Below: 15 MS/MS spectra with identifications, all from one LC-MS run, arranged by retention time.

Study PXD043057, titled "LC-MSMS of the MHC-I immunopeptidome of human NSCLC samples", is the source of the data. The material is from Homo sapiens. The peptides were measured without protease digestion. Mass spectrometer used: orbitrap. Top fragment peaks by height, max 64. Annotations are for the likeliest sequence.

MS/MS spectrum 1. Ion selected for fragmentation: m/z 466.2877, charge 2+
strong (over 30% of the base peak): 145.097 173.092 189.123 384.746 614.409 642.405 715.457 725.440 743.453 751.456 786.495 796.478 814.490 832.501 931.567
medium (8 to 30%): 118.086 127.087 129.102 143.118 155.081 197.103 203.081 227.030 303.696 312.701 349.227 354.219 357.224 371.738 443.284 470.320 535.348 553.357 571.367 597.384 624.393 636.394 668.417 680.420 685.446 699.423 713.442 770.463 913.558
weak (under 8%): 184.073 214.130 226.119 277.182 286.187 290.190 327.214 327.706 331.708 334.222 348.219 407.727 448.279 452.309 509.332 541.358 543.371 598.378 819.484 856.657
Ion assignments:
y1	118.086
y2	189.123
b2	214.130
b4	470.320
b5	571.367
b5²⁺	286.187
b6	642.405
b7	743.453
b8	814.490
b2-NH3	197.103
b4-H2O	452.309
b5-H2O	553.357
b5-H2O²⁺	277.182
b6-H2O	624.393
b6-H2O²⁺	312.701
b7-H2O	725.440
b8-H2O	796.478
a5	543.371
a6	614.409
a7	715.457
a8	786.495
precursor	931.567
internal TA-CO	145.097
internal TA-H2O	155.081
internal TA	173.092
Best match: GRKKTATAV
Probability correct: 99%
Formula: C39H74N14O12 | Precursor mass error: -0.2 ppm | Taxon: Homo sapiens

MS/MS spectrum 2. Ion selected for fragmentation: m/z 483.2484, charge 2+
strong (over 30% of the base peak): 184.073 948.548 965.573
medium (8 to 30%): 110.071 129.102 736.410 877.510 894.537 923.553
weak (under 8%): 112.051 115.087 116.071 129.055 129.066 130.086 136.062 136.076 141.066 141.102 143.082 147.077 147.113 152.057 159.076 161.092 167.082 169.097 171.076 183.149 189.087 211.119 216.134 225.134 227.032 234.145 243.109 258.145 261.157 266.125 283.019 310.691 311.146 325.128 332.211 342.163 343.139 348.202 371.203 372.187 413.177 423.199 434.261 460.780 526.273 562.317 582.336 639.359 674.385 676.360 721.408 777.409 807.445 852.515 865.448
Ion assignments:
y1	147.113
y2	234.145
y4	434.261
y5	562.317
y6	676.360
y7	777.409
b2	189.087
y1-H2O	129.102
y1-NH3	130.086
y2-H2O	216.134
b2-H2O	171.076
a2	161.092
Best match: STTNQSISK
Probability correct: 90%
Formula: C38H68N12O17 | Precursor mass error: -0.3 ppm | Taxon: Homo sapiens

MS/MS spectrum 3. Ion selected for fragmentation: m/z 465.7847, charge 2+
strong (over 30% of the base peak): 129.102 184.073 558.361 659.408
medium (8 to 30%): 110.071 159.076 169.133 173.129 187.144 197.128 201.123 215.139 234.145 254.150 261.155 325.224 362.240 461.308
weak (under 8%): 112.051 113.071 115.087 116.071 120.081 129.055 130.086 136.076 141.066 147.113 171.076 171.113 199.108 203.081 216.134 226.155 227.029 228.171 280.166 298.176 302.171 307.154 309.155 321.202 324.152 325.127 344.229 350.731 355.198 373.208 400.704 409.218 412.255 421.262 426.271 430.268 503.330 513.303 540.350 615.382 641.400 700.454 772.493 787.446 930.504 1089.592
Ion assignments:
y1	147.113
y2	234.145
y3	362.240
y4	461.308
y5	558.361
y6	659.408
y7	772.493
y8²⁺	430.268
b2	159.076
b4	373.208
y1-H2O	129.102
y1-NH3	130.086
y2-H2O	216.134
y3-H2O	344.229
y5-H2O	540.350
y6-H2O	641.400
y6-H2O²⁺	321.202
y8-H2O²⁺	421.262
b2-H2O	141.066
b3-H2O	254.150
b4-H2O	355.198
internal PV-CO	169.133
internal TP-CO	171.113
internal SI-CO	173.129
internal IT-CO	187.144
internal PV	197.128
internal TP	199.108
internal SI	201.123
internal IT	215.139
internal VK	228.171
internal TPV-H2O	280.166
internal TPV	298.176
internal SIT	302.171
internal PVK	325.224
internal PVKS	412.255
internal TPVK	426.271
Best match: ASITPVKSK
Probability correct: 99%
Formula: C41H75N11O13 | Precursor mass error: +0.3 ppm | Taxon: Homo sapiens

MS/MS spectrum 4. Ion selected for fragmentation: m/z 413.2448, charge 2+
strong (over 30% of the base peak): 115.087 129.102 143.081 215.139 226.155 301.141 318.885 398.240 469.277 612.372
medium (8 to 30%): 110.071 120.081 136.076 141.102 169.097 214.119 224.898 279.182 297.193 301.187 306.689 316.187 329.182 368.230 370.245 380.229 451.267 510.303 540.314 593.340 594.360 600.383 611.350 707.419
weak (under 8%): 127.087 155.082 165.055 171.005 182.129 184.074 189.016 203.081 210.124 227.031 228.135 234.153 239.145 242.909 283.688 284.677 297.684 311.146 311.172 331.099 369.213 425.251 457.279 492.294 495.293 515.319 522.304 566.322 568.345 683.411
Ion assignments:
y2	215.139
y3	316.187
y5	515.319
y6	612.372
y6²⁺	306.689
y7	683.411
b2	143.081
b3	214.119
b4	311.172
b6	510.303
b7	611.350
y4-H2O	369.213
y6-H2O	594.360
y6-H2O²⁺	297.684
b6-H2O	492.294
b7-H2O	593.340
a2	115.087
internal AP-CO	141.102
internal AP	169.097
internal PK	226.155
internal APK	297.193
internal KAT	301.187
internal AAPK	368.230
internal PKAT	398.240
internal PKATP	495.293
Best match: AAAPKATPV
Probability correct: 99%
Formula: C37H64N10O11 | Precursor mass error: -0.7 ppm | Taxon: Homo sapiens

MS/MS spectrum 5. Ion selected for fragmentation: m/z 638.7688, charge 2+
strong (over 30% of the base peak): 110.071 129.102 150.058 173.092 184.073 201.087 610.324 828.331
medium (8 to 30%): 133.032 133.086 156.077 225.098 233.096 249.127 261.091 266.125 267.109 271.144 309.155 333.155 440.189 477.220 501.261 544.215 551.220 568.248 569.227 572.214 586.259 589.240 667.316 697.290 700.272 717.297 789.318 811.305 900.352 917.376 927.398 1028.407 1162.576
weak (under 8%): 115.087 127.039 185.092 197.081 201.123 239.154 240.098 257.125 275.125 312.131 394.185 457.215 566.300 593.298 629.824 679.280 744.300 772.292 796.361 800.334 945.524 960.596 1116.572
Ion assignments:
y1	150.058
y2	249.127
b2	201.087
b7	772.292
b8	900.352
b9	1028.407
y8-H2O	927.398
a2	173.092
a7	744.300
internal SSH	312.131
internal HQQ	394.185
internal SSHQ	440.189
immonium H	110.071
Best match: AEMESSHQQVM
Probability correct: 99%
Formula: C50H81N15O20S2 | Precursor mass error: +0.5 ppm | Taxon: Homo sapiens

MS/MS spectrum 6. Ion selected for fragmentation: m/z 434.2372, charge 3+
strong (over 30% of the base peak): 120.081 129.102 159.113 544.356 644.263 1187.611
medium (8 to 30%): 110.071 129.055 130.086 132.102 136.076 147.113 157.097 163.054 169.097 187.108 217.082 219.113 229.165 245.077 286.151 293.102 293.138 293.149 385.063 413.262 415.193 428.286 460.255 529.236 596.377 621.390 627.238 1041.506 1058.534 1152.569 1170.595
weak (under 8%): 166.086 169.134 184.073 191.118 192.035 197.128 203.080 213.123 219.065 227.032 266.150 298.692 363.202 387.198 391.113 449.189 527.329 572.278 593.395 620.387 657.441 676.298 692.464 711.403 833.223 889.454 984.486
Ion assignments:
y1	132.102
y3²⁺	159.113
y5	544.356
y6	657.441
b2	286.151
b3	415.193
b4	529.236
b5	644.263
b8	984.486
b9	1041.506
y5-NH3	527.329
b5-NH3	627.238
b10-NH3	1152.569
a3	387.198
internal ARGK	413.262
Best match: REENDIARGKL
Probability correct: 99%
Formula: C53H93N19O19 | Precursor mass error: +0.2 ppm | Taxon: Homo sapiens

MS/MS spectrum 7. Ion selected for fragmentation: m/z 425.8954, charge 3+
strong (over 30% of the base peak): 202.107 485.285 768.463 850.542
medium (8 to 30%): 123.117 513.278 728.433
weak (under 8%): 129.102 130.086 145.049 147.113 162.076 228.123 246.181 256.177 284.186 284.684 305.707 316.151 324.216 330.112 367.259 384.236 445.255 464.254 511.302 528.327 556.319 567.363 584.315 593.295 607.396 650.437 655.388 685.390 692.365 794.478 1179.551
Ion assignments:
y1	147.113
y2	246.181
y4	464.254
y5	593.295
y6	692.365
b2	256.177
b3	384.236
b4	513.278
b5	584.315
y1-H2O	129.102
y1-NH3	130.086
a4	485.285
a5	556.319
Best match: RVQEAVESMVK
Probability correct: 90%
Formula: C53H94N16O18S | Precursor mass error: -0.7 ppm | Taxon: Homo sapiens

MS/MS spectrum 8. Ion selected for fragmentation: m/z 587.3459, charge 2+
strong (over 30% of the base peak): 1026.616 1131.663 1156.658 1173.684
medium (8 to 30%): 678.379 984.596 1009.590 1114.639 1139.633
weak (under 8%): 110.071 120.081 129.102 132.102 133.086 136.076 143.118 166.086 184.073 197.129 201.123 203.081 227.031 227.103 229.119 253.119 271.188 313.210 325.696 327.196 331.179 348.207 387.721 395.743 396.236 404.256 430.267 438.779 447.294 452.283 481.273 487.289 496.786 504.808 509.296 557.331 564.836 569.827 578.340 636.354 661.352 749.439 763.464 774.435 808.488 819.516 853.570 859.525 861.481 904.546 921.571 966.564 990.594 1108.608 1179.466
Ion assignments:
y1	166.086
y2	253.119
y7	861.481
y8²⁺	509.296
b2	313.210
b5²⁺	348.207
b6	808.488
b7	921.571
b8²⁺	504.808
b3-NH3	452.283
b5-NH3	678.379
b6-H2O²⁺	395.743
b6-NH3²⁺	396.236
b7-NH3	904.546
b8-H2O	990.594
precursor-H2O²⁺	578.340
precursor	1173.684
immonium F	120.081
Best match: RRRPEILSF
Probability correct: 90%
Formula: C52H88N18O13 | Precursor mass error: -0.5 ppm | Taxon: Homo sapiens

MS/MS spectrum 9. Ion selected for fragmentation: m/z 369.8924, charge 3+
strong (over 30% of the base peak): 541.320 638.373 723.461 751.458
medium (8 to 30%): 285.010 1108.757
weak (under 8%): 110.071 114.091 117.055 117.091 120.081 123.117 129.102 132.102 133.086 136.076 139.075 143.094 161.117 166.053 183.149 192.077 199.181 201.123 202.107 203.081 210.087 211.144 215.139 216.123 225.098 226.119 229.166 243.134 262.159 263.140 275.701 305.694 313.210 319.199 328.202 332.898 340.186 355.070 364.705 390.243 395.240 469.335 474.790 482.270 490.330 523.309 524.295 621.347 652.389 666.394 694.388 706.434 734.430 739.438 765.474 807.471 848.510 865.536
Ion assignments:
y1	132.102
b2	313.210
b4	541.320
b5	638.373
b6	751.458
b7	848.510
y1-H2O	114.091
y2-NH3	243.134
y3-NH3	340.186
b4-H2O	523.309
b4-NH3	524.295
b4-H2O²⁺	262.159
b5-NH3	621.347
b6-NH3	734.430
a6	723.461
internal PI-CO	183.149
internal PI	211.144
internal PQ	226.119
internal RLDP	482.270
Best match: RRLDPIPQL
Probability correct: 99%
Formula: C49H86N16O13 | Precursor mass error: -0.6 ppm | Taxon: Homo sapiens

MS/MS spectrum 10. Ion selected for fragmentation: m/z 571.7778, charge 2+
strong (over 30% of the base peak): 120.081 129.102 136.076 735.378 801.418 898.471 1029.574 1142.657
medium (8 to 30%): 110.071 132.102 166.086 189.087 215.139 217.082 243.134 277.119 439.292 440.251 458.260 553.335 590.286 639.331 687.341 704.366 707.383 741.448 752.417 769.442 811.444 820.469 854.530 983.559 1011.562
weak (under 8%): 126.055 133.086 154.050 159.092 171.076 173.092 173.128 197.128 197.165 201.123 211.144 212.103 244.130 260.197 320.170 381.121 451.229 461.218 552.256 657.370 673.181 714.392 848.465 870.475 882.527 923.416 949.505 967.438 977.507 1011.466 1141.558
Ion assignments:
y1	132.102
y2	260.197
y5	657.370
y6	714.392
y7	811.444
b2	217.082
b9	1011.466
a2	189.087
immonium W	159.092
Best match: SEDPGPNWKL
Probability correct: 90%
Formula: C51H75N13O17 | Precursor mass error: +0.6 ppm | Taxon: Homo sapiens

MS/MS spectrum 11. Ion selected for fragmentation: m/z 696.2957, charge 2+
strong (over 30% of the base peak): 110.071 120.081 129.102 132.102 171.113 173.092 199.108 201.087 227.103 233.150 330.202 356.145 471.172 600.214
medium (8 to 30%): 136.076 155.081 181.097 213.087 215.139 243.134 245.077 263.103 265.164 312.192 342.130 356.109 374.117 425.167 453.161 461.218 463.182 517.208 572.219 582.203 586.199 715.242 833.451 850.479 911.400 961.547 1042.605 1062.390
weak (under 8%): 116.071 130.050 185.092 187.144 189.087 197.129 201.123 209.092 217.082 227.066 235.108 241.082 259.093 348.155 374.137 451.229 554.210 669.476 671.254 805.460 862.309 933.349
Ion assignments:
y1	132.102
y2	233.150
y3	330.202
b2	201.087
b3	348.155
b4	463.182
b8	933.349
b9	1062.390
y2-H2O	215.139
y3-H2O	312.192
y8-H2O	911.400
a2	173.092
internal DPE	342.130
internal EED-H2O	356.109
internal PEE	356.145
internal EED	374.117
internal DPEE	471.172
internal PEEDE	600.214
immonium F	120.081
Best match: AEFDPEEDEPTL
Probability correct: 99%
Formula: C60H86N12O26 | Precursor mass error: -0.6 ppm

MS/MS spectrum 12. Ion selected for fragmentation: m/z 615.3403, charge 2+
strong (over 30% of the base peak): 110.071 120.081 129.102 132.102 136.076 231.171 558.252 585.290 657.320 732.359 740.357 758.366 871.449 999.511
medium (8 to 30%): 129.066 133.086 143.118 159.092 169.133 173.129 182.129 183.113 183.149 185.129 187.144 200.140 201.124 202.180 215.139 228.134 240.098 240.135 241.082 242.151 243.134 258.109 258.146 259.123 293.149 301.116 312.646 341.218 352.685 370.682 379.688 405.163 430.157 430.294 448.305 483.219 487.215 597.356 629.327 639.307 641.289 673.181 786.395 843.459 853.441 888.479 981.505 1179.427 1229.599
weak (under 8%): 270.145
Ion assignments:
y1	132.102
y2	231.171
b2	258.146
b4	487.215
b5	558.252
b6	657.320
b7	758.366
b7²⁺	379.688
b8	871.449
b9	999.511
y3-H2O	341.218
b2-H2O	240.135
b6-H2O	639.307
b7-H2O	740.357
b7-H2O²⁺	370.682
b8-H2O	853.441
b9-H2O	981.505
a6	629.327
a8	843.459
internal NDA	301.116
internal ENDA	430.157
Best match: KENDAVTIQVL
Probability correct: 99%
Formula: C53H92N14O19 | Precursor mass error: -0.2 ppm | Taxon: Homo sapiens

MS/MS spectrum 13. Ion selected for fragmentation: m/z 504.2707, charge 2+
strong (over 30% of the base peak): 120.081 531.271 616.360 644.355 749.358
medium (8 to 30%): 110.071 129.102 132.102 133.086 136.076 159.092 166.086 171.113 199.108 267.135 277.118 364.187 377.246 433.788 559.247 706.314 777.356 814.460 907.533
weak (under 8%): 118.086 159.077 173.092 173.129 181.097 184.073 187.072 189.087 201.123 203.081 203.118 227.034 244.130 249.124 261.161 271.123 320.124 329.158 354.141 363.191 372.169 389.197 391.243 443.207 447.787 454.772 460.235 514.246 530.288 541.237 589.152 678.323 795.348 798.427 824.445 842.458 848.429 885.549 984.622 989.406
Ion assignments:
y1	166.086
y2	267.135
y3	364.187
b3	389.197
b4	460.235
b5	531.271
b6	644.355
b8	842.458
y2-H2O	249.124
b2-NH3	271.123
b3-NH3	372.169
b4-NH3	443.207
b5-NH3	514.246
b8-H2O	824.445
a6	616.360
a8	814.460
internal PT-CO	171.113
internal TA	173.092
internal PT-H2O	181.097
internal PT	199.108
internal TAA	244.130
immonium F	120.081
Best match: MRTAALPTF
Probability correct: 99%
Formula: C45H74N12O12S | Precursor mass error: -0.1 ppm

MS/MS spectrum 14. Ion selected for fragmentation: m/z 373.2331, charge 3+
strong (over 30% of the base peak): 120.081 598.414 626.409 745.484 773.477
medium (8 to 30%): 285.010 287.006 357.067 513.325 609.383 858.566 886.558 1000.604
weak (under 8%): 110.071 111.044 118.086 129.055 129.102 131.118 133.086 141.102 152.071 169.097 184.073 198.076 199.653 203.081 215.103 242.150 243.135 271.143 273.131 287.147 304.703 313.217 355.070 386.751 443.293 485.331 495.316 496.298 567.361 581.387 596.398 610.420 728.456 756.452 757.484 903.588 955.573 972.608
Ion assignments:
y1	118.086
b4	513.325
b5	626.409
b6	773.477
b7	886.558
b8	1000.604
y2-NH3	215.103
b4-H2O	495.316
b4-NH3	496.298
b5-NH3	609.383
b5-H2O²⁺	304.703
b6-NH3	756.452
a4	485.331
a5	598.414
a6	745.484
a7	858.566
a8	972.608
immonium F	120.081
Best match: RRLSLFLNV
Probability correct: 99%
Formula: C51H88N16O12 | Precursor mass error: +0.6 ppm | Taxon: Homo sapiens

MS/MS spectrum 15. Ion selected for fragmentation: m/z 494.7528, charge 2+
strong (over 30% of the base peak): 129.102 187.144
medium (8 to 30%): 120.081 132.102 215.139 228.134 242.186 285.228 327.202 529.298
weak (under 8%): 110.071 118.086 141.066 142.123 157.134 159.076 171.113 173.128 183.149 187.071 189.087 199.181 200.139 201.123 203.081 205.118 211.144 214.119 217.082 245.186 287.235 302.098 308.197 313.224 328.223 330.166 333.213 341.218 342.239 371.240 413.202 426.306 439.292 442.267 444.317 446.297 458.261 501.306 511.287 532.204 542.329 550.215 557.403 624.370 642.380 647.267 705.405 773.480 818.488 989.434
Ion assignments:
y1	132.102
y2	245.186
y3	342.239
y4	439.292
b2	187.071
b3	302.098
b5	550.215
b6	647.267
b5-H2O	532.204
a2	159.076
immonium F	120.081
Best match: GEDFTPPIL
Probability correct: 90%
Formula: C46H69N9O15 | Precursor mass error: -0.3 ppm | Taxon: Homo sapiens